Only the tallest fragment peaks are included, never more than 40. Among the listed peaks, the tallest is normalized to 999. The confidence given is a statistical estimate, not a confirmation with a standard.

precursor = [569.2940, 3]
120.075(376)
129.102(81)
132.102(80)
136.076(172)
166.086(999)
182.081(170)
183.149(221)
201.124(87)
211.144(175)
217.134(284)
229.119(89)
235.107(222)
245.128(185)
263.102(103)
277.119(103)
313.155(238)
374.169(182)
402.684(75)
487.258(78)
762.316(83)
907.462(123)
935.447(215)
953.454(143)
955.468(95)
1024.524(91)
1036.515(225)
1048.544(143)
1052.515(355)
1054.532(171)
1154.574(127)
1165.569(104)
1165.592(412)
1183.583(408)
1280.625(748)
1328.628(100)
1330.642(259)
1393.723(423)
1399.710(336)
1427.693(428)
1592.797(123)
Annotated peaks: 166.09 = y1 +F; 313.16 = y2 +F; 1592.80 = y13; 211.14 = b2 +LP; 487.26 = b4 +FE; 1165.59 = b10; 1393.72 = b12 +ID; 1330.64 = y11-H2O; 183.15 = a2; 374.17 = int PFE
Proposed peptide: LPFEAENKHVIDFF, 90%
Modified residues: none
Elemental formula: C82H116N18O22
Monoisotopic mass: 1704.8512 Da
Intensity explained: 34%
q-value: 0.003
Protein match: RNA-binding protein 12 (RBM12, Q9NTZ6)
Residues: 437-450
Taxon: Homo sapiens
Precursor neutral mass: 1704.860 Da

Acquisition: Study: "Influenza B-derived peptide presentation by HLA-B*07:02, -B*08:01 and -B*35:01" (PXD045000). Species: Homo sapiens. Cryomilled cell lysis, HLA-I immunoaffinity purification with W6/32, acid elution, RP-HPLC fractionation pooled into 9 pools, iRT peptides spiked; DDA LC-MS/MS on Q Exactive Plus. Conditions of this sample: strain: C1R.B*35:01; material: B-lymphoblastoid cells; genotype: transfected with HLA-B*35:01; treatment: uninfected; extract: HLA class I peptides immunopurified with W6/32 antibody; fraction: pool 2. The peptides under study were measured in the absence of a protease digestion step.